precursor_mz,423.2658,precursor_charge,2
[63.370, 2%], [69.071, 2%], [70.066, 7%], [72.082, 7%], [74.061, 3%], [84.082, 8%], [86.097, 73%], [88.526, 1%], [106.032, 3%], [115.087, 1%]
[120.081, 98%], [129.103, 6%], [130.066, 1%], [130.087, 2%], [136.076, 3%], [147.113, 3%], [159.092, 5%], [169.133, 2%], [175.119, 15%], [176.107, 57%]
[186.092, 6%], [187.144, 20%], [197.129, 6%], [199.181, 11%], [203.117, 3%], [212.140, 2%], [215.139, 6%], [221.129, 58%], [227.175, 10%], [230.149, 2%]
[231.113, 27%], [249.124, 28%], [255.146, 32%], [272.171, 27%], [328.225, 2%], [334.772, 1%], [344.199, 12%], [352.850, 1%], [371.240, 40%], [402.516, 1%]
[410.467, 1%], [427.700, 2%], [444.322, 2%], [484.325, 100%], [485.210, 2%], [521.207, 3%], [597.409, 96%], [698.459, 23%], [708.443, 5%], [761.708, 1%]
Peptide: FTILVPR
Certainty: 0.99
Modified residues: none
Formula: C41H68N10O9
Theoretical neutral mass: 844.5171 Da
Intensity explained: 85%
Bond coverage: 6 of 6
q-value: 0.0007
Neutral mass: 844.517 Da
Peak labels: 484.325: y4; 120.081: imm. F; 597.409: y5; 86.097: imm. L/I; 221.129: a2; 371.240: y3; 255.146: y2-NH3; 249.124: b2; 231.113: b2-H2O; 272.171: y2; 698.459: y6; 187.144: int. TI-CO; 175.119: y1; 344.199: b3-H2O; 199.181: int. IL-CO; 227.175: int. IL; 70.066: imm. P; 72.082: imm. V; 215.139: int. TI; 197.129: int. VP; 74.061: imm. T; 328.225: int. TIL; 169.133: int. VP-CO

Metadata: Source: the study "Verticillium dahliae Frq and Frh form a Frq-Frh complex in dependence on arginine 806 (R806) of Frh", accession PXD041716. Sample from Verticillium dahliae JR2. Conditions of this sample: strain: JR2; material: mycelium; medium: simulated xylem medium; time: 2 days; extract: GFP pull-down eluate. Digestion: trypsin. The instrument in this experiment was Q Exactive HF. Fragment m/z values are singly charged equivalents where a charge could be assigned, and as recorded otherwise.